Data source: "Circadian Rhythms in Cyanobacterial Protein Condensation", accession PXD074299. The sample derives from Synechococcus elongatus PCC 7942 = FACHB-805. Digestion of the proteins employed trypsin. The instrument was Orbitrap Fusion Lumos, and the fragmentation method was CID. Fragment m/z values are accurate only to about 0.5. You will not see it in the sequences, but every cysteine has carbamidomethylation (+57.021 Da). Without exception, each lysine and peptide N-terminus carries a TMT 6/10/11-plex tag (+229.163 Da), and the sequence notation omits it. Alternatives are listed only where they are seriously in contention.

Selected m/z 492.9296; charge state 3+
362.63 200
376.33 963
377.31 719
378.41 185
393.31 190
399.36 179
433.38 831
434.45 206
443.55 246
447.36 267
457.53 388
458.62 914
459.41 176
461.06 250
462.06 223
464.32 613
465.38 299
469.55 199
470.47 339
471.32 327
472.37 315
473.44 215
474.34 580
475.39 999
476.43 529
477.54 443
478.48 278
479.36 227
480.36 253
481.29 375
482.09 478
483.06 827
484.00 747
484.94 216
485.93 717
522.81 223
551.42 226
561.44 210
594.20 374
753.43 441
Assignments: {"362.63": "y4(2+)", "376.33": "y1", "433.38": "y2", "434.45": "y2 isotope", "458.62": "b6(2+)", "522.81": "b7(2+)", "551.42": "b8(2+)", "561.44": "y3", "753.43": "b5"}
Plausible peptides:
* DSYSAYQGK [90%]
Molecular formula: C60[13C]8H103N13[15N]2O21
Mass error: +0.5 ppm
Share of listed intensity explained: 26%
Cleavages seen: 4 of 8
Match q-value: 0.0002